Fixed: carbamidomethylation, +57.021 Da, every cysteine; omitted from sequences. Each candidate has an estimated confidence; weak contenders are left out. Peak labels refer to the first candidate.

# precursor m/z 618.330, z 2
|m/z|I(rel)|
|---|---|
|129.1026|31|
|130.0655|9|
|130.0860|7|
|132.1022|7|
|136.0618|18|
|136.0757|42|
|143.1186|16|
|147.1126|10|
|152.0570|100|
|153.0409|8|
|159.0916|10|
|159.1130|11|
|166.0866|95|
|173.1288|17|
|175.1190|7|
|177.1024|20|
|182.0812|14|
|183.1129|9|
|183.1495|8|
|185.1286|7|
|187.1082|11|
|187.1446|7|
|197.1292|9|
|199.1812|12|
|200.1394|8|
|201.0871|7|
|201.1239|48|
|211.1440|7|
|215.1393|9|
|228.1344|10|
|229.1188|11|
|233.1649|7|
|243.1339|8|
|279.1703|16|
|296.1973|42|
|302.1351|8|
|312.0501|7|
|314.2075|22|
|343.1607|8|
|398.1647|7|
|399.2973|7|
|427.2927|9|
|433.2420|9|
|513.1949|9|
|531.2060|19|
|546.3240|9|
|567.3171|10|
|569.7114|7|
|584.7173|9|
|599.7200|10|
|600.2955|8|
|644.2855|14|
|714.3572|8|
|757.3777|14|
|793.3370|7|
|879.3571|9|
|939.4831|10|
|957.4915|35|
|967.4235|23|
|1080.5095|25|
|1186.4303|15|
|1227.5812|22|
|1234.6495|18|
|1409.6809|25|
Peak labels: [(166.09, "y1 +F"), (279.17, "y2 +I"), (201.12, "b2 +LS"), (314.21, "b3 +L"), (427.29, "b4 +L"), (957.49, "b10"), (183.11, "b2-18"), (296.20, "b3-18"), (939.48, "b10-18"), (173.13, "a2"), (399.30, "a4"), (228.13, "internal LGG"), (302.14, "internal DSV"), (343.16, "internal LGGD")]
Suggested sequence: LSLLGGDSVDIF
Estimated confidence: fairly high, 85%
Mods: none
Elemental formula: C56H90N12O19
Intensity explained: 32%
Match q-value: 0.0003
From protein: Bile salt-activated lipase (Cel, Q64285)
Neutral mass: 1234.645 Da

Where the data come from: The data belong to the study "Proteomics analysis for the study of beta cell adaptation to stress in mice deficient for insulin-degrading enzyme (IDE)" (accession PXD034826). organism=Mus musculus. Experimental condition: strain: NOD; material: pancreatic islets. Digestion protease: trypsin. Measured on timsTOF. The software merged each recognised isotope cluster into one peak at charge 1.